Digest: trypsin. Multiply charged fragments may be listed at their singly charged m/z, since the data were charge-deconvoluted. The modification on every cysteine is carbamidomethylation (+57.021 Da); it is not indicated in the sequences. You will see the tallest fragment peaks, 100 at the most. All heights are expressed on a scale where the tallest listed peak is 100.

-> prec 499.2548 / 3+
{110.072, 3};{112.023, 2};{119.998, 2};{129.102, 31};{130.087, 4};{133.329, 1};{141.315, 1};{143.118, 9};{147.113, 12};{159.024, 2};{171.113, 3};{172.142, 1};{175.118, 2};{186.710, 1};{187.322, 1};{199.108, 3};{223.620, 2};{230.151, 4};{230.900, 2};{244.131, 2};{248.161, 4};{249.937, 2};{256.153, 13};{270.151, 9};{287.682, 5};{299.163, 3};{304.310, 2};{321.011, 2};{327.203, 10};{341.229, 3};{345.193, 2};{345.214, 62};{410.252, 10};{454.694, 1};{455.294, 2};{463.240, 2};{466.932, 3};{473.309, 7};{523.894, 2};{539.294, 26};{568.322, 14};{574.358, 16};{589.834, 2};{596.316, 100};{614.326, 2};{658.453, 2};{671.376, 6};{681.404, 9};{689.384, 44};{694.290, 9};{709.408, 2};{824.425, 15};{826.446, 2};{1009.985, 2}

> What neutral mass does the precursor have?
1494.743 Da, from (m/z − 1.00728) × 3.

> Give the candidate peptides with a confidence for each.
RLAS[Phospho]EGIDTKPTK
Probability: 0.99

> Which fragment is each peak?
129.102: y1-H2O | 130.087: y1-NH3 | 143.118: int. GI-CO | 147.113: y1 | 171.113: int. GI | 199.108: int. PT | 230.151: y2-H2O | 248.161: y2 | 270.151: b5-H3PO4(2+) | 287.682: y5(2+) | 327.203: y3-H2O | 341.229: b3 | 345.193: y6(2+) | 345.214: y3 | 410.252: b4-H3PO4 | 455.294: y4-H2O | 463.240: b9-H3PO4(2+) | 473.309: y4 | 539.294: b5-H3PO4 | 574.358: y5 | 596.316: b6-H3PO4 | 671.376: y6-H2O | 689.384: y6 | 694.290: b6 | 824.425: b8-H3PO4

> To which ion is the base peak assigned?
The ion b6-H3PO4 accounts for m/z 596.316: the first 6 residues (RLASEG), charge 1+ after loss of phosphoric acid.

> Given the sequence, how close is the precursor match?
m/z (calc) = 499.2554; error = -1.2 ppm.

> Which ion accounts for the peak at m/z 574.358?
The ion at m/z 574.358 is y5, corresponding to the last 5 residues (TKPTK), charge 1+.